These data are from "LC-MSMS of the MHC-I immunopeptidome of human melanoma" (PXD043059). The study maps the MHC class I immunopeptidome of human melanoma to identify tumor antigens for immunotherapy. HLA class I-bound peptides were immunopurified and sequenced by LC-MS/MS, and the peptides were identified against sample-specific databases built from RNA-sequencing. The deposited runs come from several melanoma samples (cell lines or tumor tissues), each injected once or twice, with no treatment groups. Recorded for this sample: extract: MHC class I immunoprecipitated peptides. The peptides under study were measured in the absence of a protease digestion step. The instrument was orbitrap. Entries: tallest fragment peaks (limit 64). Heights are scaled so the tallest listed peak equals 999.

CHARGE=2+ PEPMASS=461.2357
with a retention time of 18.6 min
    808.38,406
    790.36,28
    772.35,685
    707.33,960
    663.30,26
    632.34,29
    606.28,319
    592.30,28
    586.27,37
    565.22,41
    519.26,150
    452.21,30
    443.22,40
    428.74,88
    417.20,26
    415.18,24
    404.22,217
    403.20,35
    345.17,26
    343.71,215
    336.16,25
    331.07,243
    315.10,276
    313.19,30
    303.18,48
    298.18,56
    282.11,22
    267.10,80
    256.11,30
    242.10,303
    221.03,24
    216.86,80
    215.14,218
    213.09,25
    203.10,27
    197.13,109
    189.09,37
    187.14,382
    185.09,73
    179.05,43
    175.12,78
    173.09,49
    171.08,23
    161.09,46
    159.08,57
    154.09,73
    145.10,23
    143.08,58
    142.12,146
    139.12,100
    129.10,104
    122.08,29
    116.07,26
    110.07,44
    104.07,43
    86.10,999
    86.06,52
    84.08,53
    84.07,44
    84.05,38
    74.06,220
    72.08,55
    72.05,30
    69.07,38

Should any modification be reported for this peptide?
No reportable modification.

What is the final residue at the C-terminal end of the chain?
R (arginine).

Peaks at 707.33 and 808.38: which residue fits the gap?
With a residue mass of 101.05, threonine (T) matches the gap of 101.05.

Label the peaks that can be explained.
ion	m/z
y1 +R	175.12
y3 +AG	303.18
y4 +T	404.22
y5 +D	519.26
y6 +S	606.28
y7 +T	707.33
y8 +T	808.38
b2 +IT	215.14
y7-H2O^2	345.17
y8-H2O	790.36
b2-H2O	197.13
b3-H2O	298.18
a2	187.14
internal TA-CO	145.10
internal TS-CO	161.09
internal TS-H2O	171.08
internal TA	173.09
internal TT-H2O	185.09
internal TS	189.09
internal TT	203.10
imm. T	74.06
imm. L/I	86.10

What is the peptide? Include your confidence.
ITTSDTAGR (secure)

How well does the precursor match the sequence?
Calculated m/z 461.2354 implies an error of +0.6 ppm.

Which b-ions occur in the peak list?
b2.

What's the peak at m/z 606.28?
What appears at m/z 606.28 is y6, namely the last 6 residues (SDTAGR), charge 1+.

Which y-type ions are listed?
y1, y3, y4, y5, y6, y7 and y8.